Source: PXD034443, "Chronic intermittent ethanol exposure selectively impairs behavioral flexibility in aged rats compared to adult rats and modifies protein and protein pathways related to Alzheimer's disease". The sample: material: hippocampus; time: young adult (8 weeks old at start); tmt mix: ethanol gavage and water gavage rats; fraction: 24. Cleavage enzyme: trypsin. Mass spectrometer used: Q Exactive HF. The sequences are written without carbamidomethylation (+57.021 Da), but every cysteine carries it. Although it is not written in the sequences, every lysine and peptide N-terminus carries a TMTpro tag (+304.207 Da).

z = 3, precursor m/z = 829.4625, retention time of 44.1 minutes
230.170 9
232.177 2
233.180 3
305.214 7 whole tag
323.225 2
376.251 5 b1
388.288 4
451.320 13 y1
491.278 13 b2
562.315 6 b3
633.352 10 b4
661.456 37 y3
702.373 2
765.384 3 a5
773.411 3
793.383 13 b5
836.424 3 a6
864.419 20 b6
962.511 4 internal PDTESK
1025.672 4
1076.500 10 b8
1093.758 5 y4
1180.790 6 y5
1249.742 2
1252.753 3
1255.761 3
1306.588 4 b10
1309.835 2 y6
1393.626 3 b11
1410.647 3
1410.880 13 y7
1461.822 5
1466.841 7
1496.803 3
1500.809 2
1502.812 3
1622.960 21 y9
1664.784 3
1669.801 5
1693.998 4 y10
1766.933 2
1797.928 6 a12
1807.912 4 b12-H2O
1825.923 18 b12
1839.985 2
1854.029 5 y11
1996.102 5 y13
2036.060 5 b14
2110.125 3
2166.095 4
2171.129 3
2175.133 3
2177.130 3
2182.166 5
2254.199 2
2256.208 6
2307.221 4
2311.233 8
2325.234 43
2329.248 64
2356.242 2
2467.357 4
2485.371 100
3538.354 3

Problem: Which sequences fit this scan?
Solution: ADAACAPDTESKPIK (very high, 99%)

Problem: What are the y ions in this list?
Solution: y1, y3, y4, y5, y6, y7, y9, y10, y11 and y13.